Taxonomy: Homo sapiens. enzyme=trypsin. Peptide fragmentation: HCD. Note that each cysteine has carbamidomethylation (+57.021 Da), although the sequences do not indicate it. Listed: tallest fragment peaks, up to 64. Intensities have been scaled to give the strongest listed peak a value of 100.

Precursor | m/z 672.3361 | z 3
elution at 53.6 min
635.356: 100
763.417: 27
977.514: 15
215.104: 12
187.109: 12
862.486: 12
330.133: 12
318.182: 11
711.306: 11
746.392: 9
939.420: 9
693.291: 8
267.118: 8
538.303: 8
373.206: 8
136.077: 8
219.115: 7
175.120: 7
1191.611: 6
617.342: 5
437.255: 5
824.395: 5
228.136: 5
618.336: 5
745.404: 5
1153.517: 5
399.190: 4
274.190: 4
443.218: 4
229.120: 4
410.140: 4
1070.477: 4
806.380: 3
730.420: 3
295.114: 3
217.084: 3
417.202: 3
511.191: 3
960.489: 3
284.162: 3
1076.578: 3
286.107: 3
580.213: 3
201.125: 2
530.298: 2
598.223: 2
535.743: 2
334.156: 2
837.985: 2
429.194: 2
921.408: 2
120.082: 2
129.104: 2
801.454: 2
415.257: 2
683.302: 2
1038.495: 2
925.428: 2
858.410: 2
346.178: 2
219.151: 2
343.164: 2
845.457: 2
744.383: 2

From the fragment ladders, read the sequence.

The precursor ion at m/z 672.3361 carries charge 3+, so its neutral mass is 2013.986 Da.

The y ions, taken from the C-terminus, build up from water plus a proton (19.018):
y1 175.120: +156.102 = R
y2 274.190: +99.070 = V
y3 437.255: +163.065 = Y
y4 538.303: +101.048 = T
y5 635.356: +97.053 = P
y6 763.417: +128.061 = Q
y7 862.486: +99.069 = V
y8 977.514: +115.028 = D
y9 1076.578: +99.064 = V
y10 1191.611: +115.033 = D
Interval from the last y ion to the full peptide (MH+): 823.38 = a stretch that the mass alone does not identify

b ladder, read from the N-terminal end, beginning with a proton (1.007):
b2 295.114: +294.107 = perhaps F + M(+15.99), or M + Y (order unknown)
b3 410.140: +115.026 = D
b4 511.191: +101.051 = T
b5 598.223: +87.032 = S
b6 711.306: +113.083 = L/I
b7 824.395: +113.089 = L/I
b8 939.420: +115.025 = D
b9 1038.495: +99.075 = V
b10 1153.517: +115.022 = D

Combined: [294.107 Da]DTSLLDVDVQPTYVR. These steps give only the mass of each gap. Leu and Ile weigh the same, so both are written L.

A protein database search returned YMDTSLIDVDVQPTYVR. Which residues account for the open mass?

YM accounts for the 294.107 gap (calc. 294.104).
Calculated mass 2013.972 Da; observed 2013.986 Da.

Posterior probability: 0.99
Assignments:
  635.356 y5+
  763.417 y6+
  977.514 y8+
  215.104 internal DV
  187.109 internal DV-CO
  862.486 y7+
  330.133 internal DVD
  318.182 y5++
  711.306 b6+
  746.392 y6-NH3+
  939.420 b8+
  693.291 b6-H2O+
  267.118 a2+
  538.303 y4+
  373.206 y6-H2O++
  136.077 imm Y
  175.120 y1+
  1191.611 y10+
  617.342 y5-H2O+
  437.255 y3+
  824.395 b7+
  228.136 internal VQ
  618.336 y5-NH3+
  745.404 y6-H2O+
  1153.517 b10+
  274.190 y2+
  443.218 internal IDVD
  229.120 internal ID
  410.140 b3+
  806.380 b7-H2O+
  295.114 b2+
  217.084 internal DT
  417.202 internal DTSL
  511.191 b4+
  960.489 y8-NH3+
  1076.578 y9+
  580.213 b5-H2O+
  201.125 internal SL
  598.223 b5+
  921.408 b8-H2O+
  415.257 internal TSLI
  1038.495 b9+
  343.164 internal DVQ
  845.457 y7-NH3+